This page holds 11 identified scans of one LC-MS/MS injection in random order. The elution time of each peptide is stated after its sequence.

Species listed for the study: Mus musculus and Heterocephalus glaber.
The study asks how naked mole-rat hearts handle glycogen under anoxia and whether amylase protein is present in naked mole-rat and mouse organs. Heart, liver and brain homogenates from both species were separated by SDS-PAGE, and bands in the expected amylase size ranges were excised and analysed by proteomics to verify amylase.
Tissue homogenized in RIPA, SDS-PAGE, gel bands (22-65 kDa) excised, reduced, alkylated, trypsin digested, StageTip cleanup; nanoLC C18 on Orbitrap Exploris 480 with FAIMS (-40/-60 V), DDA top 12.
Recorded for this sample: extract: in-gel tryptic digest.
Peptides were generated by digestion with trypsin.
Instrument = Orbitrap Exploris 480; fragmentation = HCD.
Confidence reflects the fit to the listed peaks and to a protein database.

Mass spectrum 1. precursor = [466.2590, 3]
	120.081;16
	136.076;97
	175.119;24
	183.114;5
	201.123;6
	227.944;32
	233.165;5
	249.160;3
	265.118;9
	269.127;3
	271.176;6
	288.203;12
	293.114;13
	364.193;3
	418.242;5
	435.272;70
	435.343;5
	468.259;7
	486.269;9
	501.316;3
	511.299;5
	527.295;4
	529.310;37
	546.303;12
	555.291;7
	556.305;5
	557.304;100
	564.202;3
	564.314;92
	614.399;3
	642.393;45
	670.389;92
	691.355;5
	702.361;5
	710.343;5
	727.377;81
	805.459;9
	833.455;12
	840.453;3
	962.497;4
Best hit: ERLSALYEFIR
Assignment confidence: secure
Interpreted peaks:
	120.081;16 <imm F>
	136.076;97 <imm Y>
	175.119;24 <y1>
	183.114;5 <LS-H2O internal>
	201.123;6 <LS internal>
	227.944;32 <unknown>
	233.165;5 <unknown>
	249.160;3 <unknown>
	265.118;9 <YE-CO internal>
	269.127;3 <b2-NH3>
	271.176;6 <y2-NH3>
	288.203;12 <y2>
	293.114;13 <YE internal>
	364.193;3 <y5++>
	418.242;5 <y3-NH3>
	435.272;70 <y3>
	435.343;5 <unknown>
	468.259;7 <b4-H2O>
	486.269;9 <b4>
	501.316;3 <unknown>
	511.299;5 <unknown>
	527.295;4 <unknown>
	529.310;37 <a5>
	546.303;12 <y4-H2O>
	555.291;7 <b9++>
	556.305;5 <unknown>
	557.304;100 <b5>
	564.202;3 <unknown>
	564.314;92 <y4>
	614.399;3 <unknown>
	642.393;45 <a6>
	670.389;92 <b6>
	691.355;5 <unknown>
	702.361;5 <unknown>
	710.343;5 <unknown>
	727.377;81 <y5>
	805.459;9 <a7>
	833.455;12 <b7>
	840.453;3 <unknown>
	962.497;4 <b8>
Elution time: 45.0 minutes

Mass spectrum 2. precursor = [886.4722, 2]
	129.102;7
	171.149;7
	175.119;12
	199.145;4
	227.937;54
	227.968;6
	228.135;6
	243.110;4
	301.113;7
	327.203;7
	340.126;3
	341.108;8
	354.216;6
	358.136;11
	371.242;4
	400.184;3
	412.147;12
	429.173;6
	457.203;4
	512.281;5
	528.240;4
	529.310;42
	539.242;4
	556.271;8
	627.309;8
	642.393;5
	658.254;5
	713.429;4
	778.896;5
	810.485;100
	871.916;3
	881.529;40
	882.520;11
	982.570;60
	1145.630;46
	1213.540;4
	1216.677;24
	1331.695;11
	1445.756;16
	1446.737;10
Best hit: VVQNDAYTAPALPASVR
Assignment confidence: secure
Interpreted peaks:
	129.102;7 <unknown>
	171.149;7 <a2>
	175.119;12 <y1>
	199.145;4 <b2>
	227.937;54 <unknown>
	227.968;6 <unknown>
	228.135;6 <VQ internal>
	243.110;4 <QN internal>
	301.113;7 <NDA internal>
	327.203;7 <b3>
	340.126;3 <unknown>
	341.108;8 <unknown>
	354.216;6 <unknown>
	358.136;11 <QND internal>
	371.242;4 <unknown>
	400.184;3 <unknown>
	412.147;12 <unknown>
	429.173;6 <QNDA internal>
	457.203;4 <VQND internal>
	512.281;5 <y5-NH3>
	528.240;4 <unknown>
	529.310;42 <y5>
	539.242;4 <b5-NH3>
	556.271;8 <b5>
	627.309;8 <b6>
	642.393;5 <y6>
	658.254;5 <unknown>
	713.429;4 <y7>
	778.896;5 <y15-NH3++>
	810.485;100 <y8>
	871.916;3 <unknown>
	881.529;40 <y9>
	882.520;11 <unknown>
	982.570;60 <y10>
	1145.630;46 <y11>
	1213.540;4 <unknown>
	1216.677;24 <y12>
	1331.695;11 <y13>
	1445.756;16 <unknown>
	1446.737;10 <unknown>
Elution time: 38.5 minutes

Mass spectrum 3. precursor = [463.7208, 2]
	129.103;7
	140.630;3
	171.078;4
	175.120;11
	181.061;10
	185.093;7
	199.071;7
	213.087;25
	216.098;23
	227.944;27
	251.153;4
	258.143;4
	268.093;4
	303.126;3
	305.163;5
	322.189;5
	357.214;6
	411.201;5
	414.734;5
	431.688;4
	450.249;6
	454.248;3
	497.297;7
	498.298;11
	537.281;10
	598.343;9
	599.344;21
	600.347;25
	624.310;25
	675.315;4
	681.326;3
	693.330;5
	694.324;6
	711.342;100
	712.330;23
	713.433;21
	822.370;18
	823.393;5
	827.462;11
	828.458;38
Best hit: SQSSSQFR
Assignment confidence: secure
Interpreted peaks:
	129.103;7 <unknown>
	140.630;3 <unknown>
	171.078;4 <unknown>
	175.120;11 <y1>
	181.061;10 <unknown>
	185.093;7 <unknown>
	199.071;7 <b2-NH3>
	213.087;25 <unknown>
	216.098;23 <b2>
	227.944;27 <unknown>
	251.153;4 <unknown>
	258.143;4 <unknown>
	268.093;4 <unknown>
	303.126;3 <b3>
	305.163;5 <y2-NH3>
	322.189;5 <y2>
	357.214;6 <unknown>
	411.201;5 <y7-H2O++>
	414.734;5 <unknown>
	431.688;4 <unknown>
	450.249;6 <y3>
	454.248;3 <unknown>
	497.297;7 <unknown>
	498.298;11 <unknown>
	537.281;10 <y4>
	598.343;9 <unknown>
	599.344;21 <unknown>
	600.347;25 <unknown>
	624.310;25 <y5>
	675.315;4 <unknown>
	681.326;3 <unknown>
	693.330;5 <y6-H2O>
	694.324;6 <y6-NH3>
	711.342;100 <y6>
	712.330;23 <unknown>
	713.433;21 <unknown>
	822.370;18 <y7-NH3>
	823.393;5 <unknown>
	827.462;11 <unknown>
	828.458;38 <unknown>
Elution time: 10.8 minutes

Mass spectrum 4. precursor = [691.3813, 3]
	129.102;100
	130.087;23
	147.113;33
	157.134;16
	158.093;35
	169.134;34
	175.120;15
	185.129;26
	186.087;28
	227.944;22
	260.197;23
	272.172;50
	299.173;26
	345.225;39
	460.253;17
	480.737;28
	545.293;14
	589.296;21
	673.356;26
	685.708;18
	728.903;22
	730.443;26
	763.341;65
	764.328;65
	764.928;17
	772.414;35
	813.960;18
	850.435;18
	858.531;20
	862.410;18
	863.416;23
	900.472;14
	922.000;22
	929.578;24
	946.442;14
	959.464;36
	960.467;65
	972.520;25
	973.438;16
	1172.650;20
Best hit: KTTDVAGVQNEAKLDEILK
Assignment confidence: secure
Interpreted peaks:
	129.102;100 <y1-H2O>
	130.087;23 <y1-NH3>
	147.113;33 <y1>
	157.134;16 <unknown>
	158.093;35 <unknown>
	169.134;34 <unknown>
	175.120;15 <unknown>
	185.129;26 <unknown>
	186.087;28 <unknown>
	227.944;22 <unknown>
	260.197;23 <y2>
	272.172;50 <unknown>
	299.173;26 <unknown>
	345.225;39 <unknown>
	460.253;17 <unknown>
	480.737;28 <unknown>
	545.293;14 <b5>
	589.296;21 <unknown>
	673.356;26 <b7>
	685.708;18 <prec-NH3+++>
	728.903;22 <y13++>
	730.443;26 <y6>
	763.341;65 <unknown>
	764.328;65 <unknown>
	764.928;17 <unknown>
	772.414;35 <b8>
	813.960;18 <y15++>
	850.435;18 <b16++>
	858.531;20 <y7>
	862.410;18 <unknown>
	863.416;23 <unknown>
	900.472;14 <b9>
	922.000;22 <y17++>
	929.578;24 <y8>
	946.442;14 <unknown>
	959.464;36 <unknown>
	960.467;65 <unknown>
	972.520;25 <y18++>
	973.438;16 <unknown>
	1172.650;20 <y10>
Elution time: 38.7 minutes

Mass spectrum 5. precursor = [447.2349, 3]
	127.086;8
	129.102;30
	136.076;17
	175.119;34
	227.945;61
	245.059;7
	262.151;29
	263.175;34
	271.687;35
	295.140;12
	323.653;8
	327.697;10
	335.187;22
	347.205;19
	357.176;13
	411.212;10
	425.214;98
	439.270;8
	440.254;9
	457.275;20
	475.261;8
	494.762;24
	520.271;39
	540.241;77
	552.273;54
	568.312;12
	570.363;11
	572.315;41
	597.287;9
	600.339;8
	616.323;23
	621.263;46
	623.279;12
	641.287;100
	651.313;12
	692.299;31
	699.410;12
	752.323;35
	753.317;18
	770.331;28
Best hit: KKAEIETDYSR
Assignment confidence: secure
Interpreted peaks:
	127.086;8 <unknown>
	129.102;30 <b2++>
	136.076;17 <imm Y>
	175.119;34 <y1>
	227.945;61 <unknown>
	245.059;7 <unknown>
	262.151;29 <y2>
	263.175;34 <unknown>
	271.687;35 <unknown>
	295.140;12 <unknown>
	323.653;8 <unknown>
	327.697;10 <unknown>
	335.187;22 <unknown>
	347.205;19 <unknown>
	357.176;13 <unknown>
	411.212;10 <unknown>
	425.214;98 <y3>
	439.270;8 <b4-H2O>
	440.254;9 <b4-NH3>
	457.275;20 <b4>
	475.261;8 <unknown>
	494.762;24 <unknown>
	520.271;39 <unknown>
	540.241;77 <y4>
	552.273;54 <unknown>
	568.312;12 <unknown>
	570.363;11 <b5>
	572.315;41 <unknown>
	597.287;9 <y10-H2O++>
	600.339;8 <unknown>
	616.323;23 <unknown>
	621.263;46 <unknown>
	623.279;12 <y5-H2O>
	641.287;100 <y5>
	651.313;12 <unknown>
	692.299;31 <unknown>
	699.410;12 <b6>
	752.323;35 <y6-H2O>
	753.317;18 <unknown>
	770.331;28 <y6>
Probable co-eluting peptide: ARDYDAMGSQTK (3+), giving y5 520.271, b5 621.263, y6 651.313, b6 692.299
Elution time: 14.2 minutes

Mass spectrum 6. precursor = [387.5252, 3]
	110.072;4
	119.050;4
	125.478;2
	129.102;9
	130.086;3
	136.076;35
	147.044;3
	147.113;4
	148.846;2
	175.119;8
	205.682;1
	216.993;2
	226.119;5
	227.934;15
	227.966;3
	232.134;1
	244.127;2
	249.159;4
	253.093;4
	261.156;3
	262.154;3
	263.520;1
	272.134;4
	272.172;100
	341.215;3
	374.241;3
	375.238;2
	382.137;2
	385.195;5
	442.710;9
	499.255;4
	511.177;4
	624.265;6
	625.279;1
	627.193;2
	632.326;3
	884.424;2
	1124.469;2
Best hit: YIDHEELNK
Assignment confidence: secure
Interpreted peaks:
	110.072;4 <imm H>
	119.050;4 <unknown>
	125.478;2 <unknown>
	129.102;9 <y1-H2O>
	130.086;3 <y1-NH3>
	136.076;35 <imm Y>
	147.044;3 <unknown>
	147.113;4 <y1>
	148.846;2 <unknown>
	175.119;8 <unknown>
	205.682;1 <unknown>
	216.993;2 <unknown>
	226.119;5 <unknown>
	227.934;15 <unknown>
	227.966;3 <unknown>
	232.134;1 <unknown>
	244.127;2 <y2-NH3>
	249.159;4 <a2>
	253.093;4 <unknown>
	261.156;3 <y2>
	262.154;3 <unknown>
	263.520;1 <unknown>
	272.134;4 <unknown>
	272.172;100 <unknown>
	341.215;3 <unknown>
	374.241;3 <y3>
	375.238;2 <unknown>
	382.137;2 <DHE internal>
	385.195;5 <y6++>
	442.710;9 <y7++>
	499.255;4 <y8++>
	511.177;4 <DHEE internal>
	624.265;6 <unknown>
	625.279;1 <unknown>
	627.193;2 <unknown>
	632.326;3 <y5>
	884.424;2 <unknown>
	1124.469;2 <unknown>
Elution time: 17.1 minutes

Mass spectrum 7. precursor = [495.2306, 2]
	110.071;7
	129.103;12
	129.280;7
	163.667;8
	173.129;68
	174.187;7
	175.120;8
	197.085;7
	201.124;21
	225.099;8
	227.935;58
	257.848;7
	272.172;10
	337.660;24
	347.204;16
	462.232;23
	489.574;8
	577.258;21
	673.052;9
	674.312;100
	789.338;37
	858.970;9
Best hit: SLDPDDTAR
Assignment confidence: secure
Interpreted peaks:
	110.071;7 <unknown>
	129.103;12 <unknown>
	129.280;7 <unknown>
	163.667;8 <unknown>
	173.129;68 <a2>
	174.187;7 <unknown>
	175.120;8 <y1>
	197.085;7 <unknown>
	201.124;21 <b2>
	225.099;8 <unknown>
	227.935;58 <unknown>
	257.848;7 <unknown>
	272.172;10 <unknown>
	337.660;24 <y6++>
	347.204;16 <y3>
	462.232;23 <y4>
	489.574;8 <unknown>
	577.258;21 <y5>
	673.052;9 <unknown>
	674.312;100 <y6>
	789.338;37 <y7>
	858.970;9 <unknown>
Elution time: 16.9 minutes

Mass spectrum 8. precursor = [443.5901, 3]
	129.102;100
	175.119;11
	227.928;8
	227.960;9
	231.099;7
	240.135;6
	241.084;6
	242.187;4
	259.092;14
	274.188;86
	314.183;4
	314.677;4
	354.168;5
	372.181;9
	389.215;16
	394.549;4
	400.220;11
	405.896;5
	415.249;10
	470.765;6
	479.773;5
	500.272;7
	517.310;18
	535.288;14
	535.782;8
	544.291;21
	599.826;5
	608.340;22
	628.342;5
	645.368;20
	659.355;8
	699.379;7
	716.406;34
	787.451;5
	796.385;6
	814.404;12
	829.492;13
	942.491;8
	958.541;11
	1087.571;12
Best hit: LKEELAQKDVR
Assignment confidence: secure
Interpreted peaks:
	129.102;100 <unknown>
	175.119;11 <y1>
	227.928;8 <unknown>
	227.960;9 <unknown>
	231.099;7 <EE-CO internal>
	240.135;6 <unknown>
	241.084;6 <EE-H2O internal>
	242.187;4 <b2>
	259.092;14 <EE internal>
	274.188;86 <y2>
	314.183;4 <y5-H2O++>
	314.677;4 <y5-NH3++>
	354.168;5 <unknown>
	372.181;9 <unknown>
	389.215;16 <y3>
	394.549;4 <unknown>
	400.220;11 <unknown>
	405.896;5 <y10+++>
	415.249;10 <y7++>
	470.765;6 <y8-H2O++>
	479.773;5 <y8++>
	500.272;7 <b4>
	517.310;18 <y4>
	535.288;14 <y9-H2O++>
	535.782;8 <y9-NH3++>
	544.291;21 <y9++>
	599.826;5 <y10-NH3++>
	608.340;22 <y10++>
	628.342;5 <y5-NH3>
	645.368;20 <y5>
	659.355;8 <unknown>
	699.379;7 <y6-NH3>
	716.406;34 <y6>
	787.451;5 <unknown>
	796.385;6 <unknown>
	814.404;12 <unknown>
	829.492;13 <y7>
	942.491;8 <unknown>
	958.541;11 <y8>
	1087.571;12 <y9>
Elution time: 16.8 minutes

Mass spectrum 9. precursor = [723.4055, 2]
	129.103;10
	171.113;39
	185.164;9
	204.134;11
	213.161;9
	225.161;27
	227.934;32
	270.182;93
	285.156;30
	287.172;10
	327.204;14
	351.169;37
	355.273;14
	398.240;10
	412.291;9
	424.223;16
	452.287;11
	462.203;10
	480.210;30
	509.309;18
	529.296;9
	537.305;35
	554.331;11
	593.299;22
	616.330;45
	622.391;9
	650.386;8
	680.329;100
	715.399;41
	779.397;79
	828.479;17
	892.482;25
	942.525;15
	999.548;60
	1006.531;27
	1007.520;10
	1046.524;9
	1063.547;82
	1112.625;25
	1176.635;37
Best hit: IGVLGNLVSLEM(ox)GK
Assignment confidence: secure
Interpreted peaks:
	129.103;10 <y1-H2O>
	171.113;39 <b2>
	185.164;9 <VL-CO internal>
	204.134;11 <y2>
	213.161;9 <VL internal>
	225.161;27 <unknown>
	227.934;32 <unknown>
	270.182;93 <b3>
	285.156;30 <LGN internal>
	287.172;10 <y3-CH4SO>
	327.204;14 <NLV internal>
	351.169;37 <y3>
	355.273;14 <unknown>
	398.240;10 <LGNL internal>
	412.291;9 <unknown>
	424.223;16 <unknown>
	452.287;11 <unknown>
	462.203;10 <y4-H2O>
	480.210;30 <y4>
	509.309;18 <unknown>
	529.296;9 <y5-CH4SO>
	537.305;35 <b6-NH3>
	554.331;11 <b6>
	593.299;22 <y5>
	616.330;45 <y6-CH4SO>
	622.391;9 <unknown>
	650.386;8 <b7-NH3>
	680.329;100 <y6>
	715.399;41 <y7-CH4SO>
	779.397;79 <y7>
	828.479;17 <y8-CH4SO>
	892.482;25 <y8>
	942.525;15 <y9-CH4SO>
	999.548;60 <y10-CH4SO>
	1006.531;27 <y9>
	1007.520;10 <unknown>
	1046.524;9 <y10-NH3>
	1063.547;82 <y10>
	1112.625;25 <y11-CH4SO>
	1176.635;37 <y11>
Elution time: 47.6 minutes

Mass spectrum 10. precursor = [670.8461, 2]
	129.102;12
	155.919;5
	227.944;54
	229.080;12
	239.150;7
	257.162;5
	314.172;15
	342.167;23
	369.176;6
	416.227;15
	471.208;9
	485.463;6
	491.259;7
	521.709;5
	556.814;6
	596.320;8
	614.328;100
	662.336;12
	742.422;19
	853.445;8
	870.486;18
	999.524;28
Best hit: (ac)-GEIEQKPTPGSR
Assignment confidence: secure
Interpreted peaks:
	129.102;12 <unknown>
	155.919;5 <unknown>
	227.944;54 <unknown>
	229.080;12 <b2>
	239.150;7 <unknown>
	257.162;5 <QK internal>
	314.172;15 <a3>
	342.167;23 <b3>
	369.176;6 <unknown>
	416.227;15 <y4>
	471.208;9 <b4>
	485.463;6 <unknown>
	491.259;7 <y9-H2O++>
	521.709;5 <unknown>
	556.814;6 <y10++>
	596.320;8 <y6-H2O>
	614.328;100 <y6>
	662.336;12 <prec-NH3++>
	742.422;19 <y7>
	853.445;8 <unknown>
	870.486;18 <y8>
	999.524;28 <y9>
Elution time: 19.7 minutes

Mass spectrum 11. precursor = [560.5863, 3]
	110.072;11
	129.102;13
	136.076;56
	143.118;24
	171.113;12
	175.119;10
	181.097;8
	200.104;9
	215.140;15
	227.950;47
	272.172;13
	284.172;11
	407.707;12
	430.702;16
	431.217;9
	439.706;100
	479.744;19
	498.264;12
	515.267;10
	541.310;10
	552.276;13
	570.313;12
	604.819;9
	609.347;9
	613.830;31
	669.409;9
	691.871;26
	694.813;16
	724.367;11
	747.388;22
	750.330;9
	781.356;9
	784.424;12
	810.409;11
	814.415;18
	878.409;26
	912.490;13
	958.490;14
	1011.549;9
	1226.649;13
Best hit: YQDEDAPHDHSLPR
Assignment confidence: secure
Interpreted peaks:
	110.072;11 <imm H>
	129.102;13 <unknown>
	136.076;56 <imm Y>
	143.118;24 <unknown>
	171.113;12 <unknown>
	175.119;10 <y1>
	181.097;8 <unknown>
	200.104;9 <unknown>
	215.140;15 <unknown>
	227.950;47 <unknown>
	272.172;13 <y2>
	284.172;11 <unknown>
	407.707;12 <unknown>
	430.702;16 <unknown>
	431.217;9 <y7++>
	439.706;100 <unknown>
	479.744;19 <y8++>
	498.264;12 <unknown>
	515.267;10 <y9++>
	541.310;10 <unknown>
	552.276;13 <unknown>
	570.313;12 <unknown>
	604.819;9 <unknown>
	609.347;9 <y5>
	613.830;31 <unknown>
	669.409;9 <unknown>
	691.871;26 <unknown>
	694.813;16 <y12++>
	724.367;11 <y6>
	747.388;22 <unknown>
	750.330;9 <y13-NH3++>
	781.356;9 <unknown>
	784.424;12 <unknown>
	810.409;11 <unknown>
	814.415;18 <unknown>
	878.409;26 <unknown>
	912.490;13 <unknown>
	958.490;14 <y8>
	1011.549;9 <unknown>
	1226.649;13 <unknown>
Elution time: 17.9 minutes